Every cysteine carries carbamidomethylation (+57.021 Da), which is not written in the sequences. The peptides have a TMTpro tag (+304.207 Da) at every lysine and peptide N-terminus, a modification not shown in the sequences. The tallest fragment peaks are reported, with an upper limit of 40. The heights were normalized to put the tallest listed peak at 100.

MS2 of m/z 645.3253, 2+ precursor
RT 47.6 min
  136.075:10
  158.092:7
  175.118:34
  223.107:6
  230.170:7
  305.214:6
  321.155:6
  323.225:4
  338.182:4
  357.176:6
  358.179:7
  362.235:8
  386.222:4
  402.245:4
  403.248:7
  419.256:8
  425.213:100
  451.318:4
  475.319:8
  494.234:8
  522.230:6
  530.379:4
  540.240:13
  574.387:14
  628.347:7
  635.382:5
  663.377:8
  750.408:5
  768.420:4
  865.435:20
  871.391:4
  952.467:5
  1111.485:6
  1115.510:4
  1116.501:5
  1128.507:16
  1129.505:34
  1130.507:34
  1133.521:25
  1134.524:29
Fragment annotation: 425.213 y3, 175.118 y1, 865.435 b6, 540.240 y4, 136.075 Imm-Y, 362.235 b1, 663.377 b4, 419.256 b2, 158.092 y1-NH3, 305.214 cleaved tag, 321.155 y2-NH3, 522.230 y4-H2O, 635.382 a4, 952.467 b7, 750.408 b5, 338.182 y2, 871.391 y7
What it could be:
- GGPFSDSYR: 0.99
PTMs: only the fixed ones
Monoisotopic mass: 1288.6373 Da
Matched intensity: 50%
Cleavages seen: 7 of 8
Measured neutral mass: 1288.636 Da

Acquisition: The sample under study is from Homo sapiens. The proteins were cleaved with trypsin. The spectra come from Orbitrap Exploris 480, and fragmentation was by HCD.